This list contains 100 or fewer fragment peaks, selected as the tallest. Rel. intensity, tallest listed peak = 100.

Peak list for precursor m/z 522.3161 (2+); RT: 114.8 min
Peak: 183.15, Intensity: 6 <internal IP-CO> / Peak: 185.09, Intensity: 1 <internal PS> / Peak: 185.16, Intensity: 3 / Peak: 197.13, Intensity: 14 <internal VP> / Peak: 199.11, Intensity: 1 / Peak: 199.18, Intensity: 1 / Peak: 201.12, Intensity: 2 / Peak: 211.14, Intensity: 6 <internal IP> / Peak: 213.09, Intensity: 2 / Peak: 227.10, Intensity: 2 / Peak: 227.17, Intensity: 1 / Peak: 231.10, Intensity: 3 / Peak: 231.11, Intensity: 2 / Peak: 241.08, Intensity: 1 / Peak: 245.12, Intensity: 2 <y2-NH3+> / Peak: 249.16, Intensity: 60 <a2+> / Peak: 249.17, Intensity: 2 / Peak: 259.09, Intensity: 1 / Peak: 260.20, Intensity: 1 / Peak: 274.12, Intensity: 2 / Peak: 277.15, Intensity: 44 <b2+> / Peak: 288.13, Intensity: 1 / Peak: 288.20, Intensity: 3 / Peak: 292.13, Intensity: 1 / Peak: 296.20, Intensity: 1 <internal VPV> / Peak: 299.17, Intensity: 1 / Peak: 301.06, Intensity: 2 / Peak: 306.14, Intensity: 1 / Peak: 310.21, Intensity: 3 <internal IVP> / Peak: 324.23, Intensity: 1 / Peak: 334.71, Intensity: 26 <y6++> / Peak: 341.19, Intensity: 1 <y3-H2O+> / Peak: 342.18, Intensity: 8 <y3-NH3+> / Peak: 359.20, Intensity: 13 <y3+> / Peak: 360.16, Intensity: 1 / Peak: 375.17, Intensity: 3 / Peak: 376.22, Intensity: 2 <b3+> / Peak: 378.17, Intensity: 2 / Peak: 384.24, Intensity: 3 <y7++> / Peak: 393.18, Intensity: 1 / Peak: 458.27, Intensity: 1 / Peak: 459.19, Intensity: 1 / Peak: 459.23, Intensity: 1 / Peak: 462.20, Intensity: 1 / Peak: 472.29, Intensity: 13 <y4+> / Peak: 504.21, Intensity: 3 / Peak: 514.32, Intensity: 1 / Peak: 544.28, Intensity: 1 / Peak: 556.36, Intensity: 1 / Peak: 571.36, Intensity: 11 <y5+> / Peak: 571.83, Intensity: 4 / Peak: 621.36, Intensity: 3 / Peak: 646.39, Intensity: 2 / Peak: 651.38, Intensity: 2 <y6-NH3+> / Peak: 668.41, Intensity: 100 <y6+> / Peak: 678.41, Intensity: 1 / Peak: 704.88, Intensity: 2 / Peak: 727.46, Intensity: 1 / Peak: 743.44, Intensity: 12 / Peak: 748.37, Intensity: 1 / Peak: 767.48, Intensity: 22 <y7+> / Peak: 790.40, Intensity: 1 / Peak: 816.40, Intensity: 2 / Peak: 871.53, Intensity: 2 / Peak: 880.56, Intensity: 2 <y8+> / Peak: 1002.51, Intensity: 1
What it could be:
- YIVPVIPSR, probability 99%
Elemental formula: C50H82N12O12; Monoisotopic mass: 1042.6175 Da; Matched intensity: 80%; Bonds covered: 6 of 8; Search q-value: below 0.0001; From protein: N(6)-L-threonylcarbamoyladenine synthase (CT0139, Q8KG29); Location: 110-118; Protein's organism: Chlorobaculum tepidum; Measured neutral mass: 1042.618 Da

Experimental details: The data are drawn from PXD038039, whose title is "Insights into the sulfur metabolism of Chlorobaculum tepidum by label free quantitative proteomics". Derived from Chlorobaculum tepidum TLS. Proteolysis: trypsin. Fragmentation was done with HCD.